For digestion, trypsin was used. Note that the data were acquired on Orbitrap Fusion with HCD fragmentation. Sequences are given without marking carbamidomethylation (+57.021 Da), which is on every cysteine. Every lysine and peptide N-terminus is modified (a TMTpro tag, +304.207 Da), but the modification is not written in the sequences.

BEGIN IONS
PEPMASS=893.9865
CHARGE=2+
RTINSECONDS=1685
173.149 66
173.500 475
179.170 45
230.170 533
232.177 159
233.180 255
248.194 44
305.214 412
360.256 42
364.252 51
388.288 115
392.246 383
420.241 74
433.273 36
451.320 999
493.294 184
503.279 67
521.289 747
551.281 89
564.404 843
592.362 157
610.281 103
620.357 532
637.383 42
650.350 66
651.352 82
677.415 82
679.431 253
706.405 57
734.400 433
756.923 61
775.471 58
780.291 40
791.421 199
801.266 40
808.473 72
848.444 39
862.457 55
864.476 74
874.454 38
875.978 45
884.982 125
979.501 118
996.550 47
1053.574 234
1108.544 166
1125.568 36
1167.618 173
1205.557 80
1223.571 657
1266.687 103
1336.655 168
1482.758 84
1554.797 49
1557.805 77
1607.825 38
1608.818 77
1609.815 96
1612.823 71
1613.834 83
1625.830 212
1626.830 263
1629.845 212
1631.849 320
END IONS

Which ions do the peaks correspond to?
{"whole tag": 305.214, "a1": 364.252, "b1": 392.246, "y1": 451.320, "a2": 493.294, "b2-H2O": 503.279, "b2": 521.289, "y2": 564.404, "a3": 592.362, "b3": 620.357, "y3": 679.431, "a4": 706.405, "b4": 734.400, "b5": 791.421, "y4": 808.473, "b6-H2O": 874.454, "parent-H2O++": 884.982, "b7": 979.501, "y6": 996.550, "y7": 1053.574, "b8": 1108.544, "y8": 1167.618, "b9-H2O": 1205.557, "b9": 1223.571, "y9": 1266.687, "b10": 1336.655}

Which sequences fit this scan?
* SEVNGTSEDIK (99%)

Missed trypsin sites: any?
No site was missed.

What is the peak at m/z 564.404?
m/z 564.404 is labelled y2, which refers to the last 2 residues (IK), charge 1+.

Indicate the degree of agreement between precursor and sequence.
A theoretical m/z of 893.9876 puts the error at -1.2 ppm.

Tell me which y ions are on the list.
y1, y2, y3, y4, y6, y7, y8 and y9.